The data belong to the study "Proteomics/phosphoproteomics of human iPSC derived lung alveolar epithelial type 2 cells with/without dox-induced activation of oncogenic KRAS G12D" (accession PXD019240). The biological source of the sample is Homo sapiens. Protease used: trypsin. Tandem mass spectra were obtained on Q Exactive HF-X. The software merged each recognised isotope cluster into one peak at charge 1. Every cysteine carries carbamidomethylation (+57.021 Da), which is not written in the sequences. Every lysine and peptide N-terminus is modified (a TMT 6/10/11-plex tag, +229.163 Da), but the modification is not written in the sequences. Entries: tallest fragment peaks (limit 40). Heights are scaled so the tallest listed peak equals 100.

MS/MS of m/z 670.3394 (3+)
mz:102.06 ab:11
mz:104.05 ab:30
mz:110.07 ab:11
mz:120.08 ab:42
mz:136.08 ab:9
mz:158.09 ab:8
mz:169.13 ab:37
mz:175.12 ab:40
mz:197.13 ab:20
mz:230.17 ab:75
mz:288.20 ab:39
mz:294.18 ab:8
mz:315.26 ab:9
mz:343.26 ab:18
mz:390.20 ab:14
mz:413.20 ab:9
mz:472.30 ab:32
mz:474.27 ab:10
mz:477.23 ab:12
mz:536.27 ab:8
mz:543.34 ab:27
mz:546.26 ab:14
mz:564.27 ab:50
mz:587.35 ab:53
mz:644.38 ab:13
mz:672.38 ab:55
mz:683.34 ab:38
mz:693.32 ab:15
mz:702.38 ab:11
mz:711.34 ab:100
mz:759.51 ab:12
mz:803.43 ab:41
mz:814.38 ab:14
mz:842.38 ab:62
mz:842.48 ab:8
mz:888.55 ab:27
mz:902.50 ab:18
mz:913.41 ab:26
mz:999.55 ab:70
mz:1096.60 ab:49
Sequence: CSSFMAPPVTDLGELR - very strong
Modified residues: only the fixed ones
Formula: C84[13C]4H142N21[15N]O27S2
Precursor mass error: +0.1 ppm
Intensity explained: 81%
Backbone bonds with an ion: 14 of 15
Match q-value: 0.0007
Protein match: Oxygen-dependent coproporphyrinogen-III oxidase, mitochondrial (CPOX, P36551)
Measured neutral mass: 2007.996 Da
Identified fragments:
ion	m/z
y1+	175.12
y2+	288.20
y4+	474.27
y5+	587.35
y5++	294.18
y6+	702.38
y7+	803.43
y8+	902.50
y9+	999.55
y10+	1096.60
b1+	390.20
b2+	477.23
b3+	564.27
b4+	711.34
b5+	842.38
b6+	913.41
y1-NH3+	158.09
b3-H2O+	546.26
b4-H2O+	693.32
a3+	536.27
a4+	683.34
a5+	814.38
internal PV-CO	169.13
internal PV	197.13
internal PVTD	413.20
imm E	102.06
imm M	104.05
imm F	120.08
tag ion	230.17